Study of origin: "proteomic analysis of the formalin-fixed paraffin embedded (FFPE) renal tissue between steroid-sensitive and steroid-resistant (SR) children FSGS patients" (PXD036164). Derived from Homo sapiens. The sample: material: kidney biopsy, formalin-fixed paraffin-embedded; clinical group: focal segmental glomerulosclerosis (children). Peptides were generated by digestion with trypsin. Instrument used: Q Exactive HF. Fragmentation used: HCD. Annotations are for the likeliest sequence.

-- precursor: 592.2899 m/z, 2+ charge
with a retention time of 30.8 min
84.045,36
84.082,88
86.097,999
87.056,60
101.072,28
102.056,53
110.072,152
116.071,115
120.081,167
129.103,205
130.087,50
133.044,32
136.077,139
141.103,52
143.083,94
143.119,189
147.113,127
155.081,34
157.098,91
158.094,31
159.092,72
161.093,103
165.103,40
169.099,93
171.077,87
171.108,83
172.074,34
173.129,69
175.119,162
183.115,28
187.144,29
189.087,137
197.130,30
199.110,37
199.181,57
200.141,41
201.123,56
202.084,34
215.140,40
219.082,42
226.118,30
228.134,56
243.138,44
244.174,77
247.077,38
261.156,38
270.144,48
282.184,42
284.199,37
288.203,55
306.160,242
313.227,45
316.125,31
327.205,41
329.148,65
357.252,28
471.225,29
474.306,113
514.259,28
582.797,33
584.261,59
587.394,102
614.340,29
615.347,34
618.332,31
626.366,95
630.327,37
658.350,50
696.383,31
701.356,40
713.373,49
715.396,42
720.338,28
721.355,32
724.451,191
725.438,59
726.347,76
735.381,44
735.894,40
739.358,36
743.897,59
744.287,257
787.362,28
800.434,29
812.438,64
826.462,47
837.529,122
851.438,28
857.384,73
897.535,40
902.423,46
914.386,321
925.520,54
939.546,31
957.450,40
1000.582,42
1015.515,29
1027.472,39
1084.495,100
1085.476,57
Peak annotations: {"y1": 175.119, "y2": 306.160, "y4": 584.261, "y5": 744.287, "y7": 914.386, "y8": 1027.472, "y9": 1084.495, "b2": 157.098, "b4": 327.205, "y1-NH3": 158.094, "a2": 129.103, "int. GLG": 228.134, "int. LGI": 284.199, "imm. L/I": 86.097, "imm. C(cam)": 133.044, "imm. Y": 136.077}
Proposed peptide: VGLGIC[Carbamidomethyl]YDMR
Match probability: 99%
Chemical formula: C50H82N14O15S2
Monoisotopic mass: 1182.5526 Da
Intensity explained: 36%
Backbone bonds with an ion: 8 of 9
Organism: Homo sapiens
Neutral mass: 1182.565 Da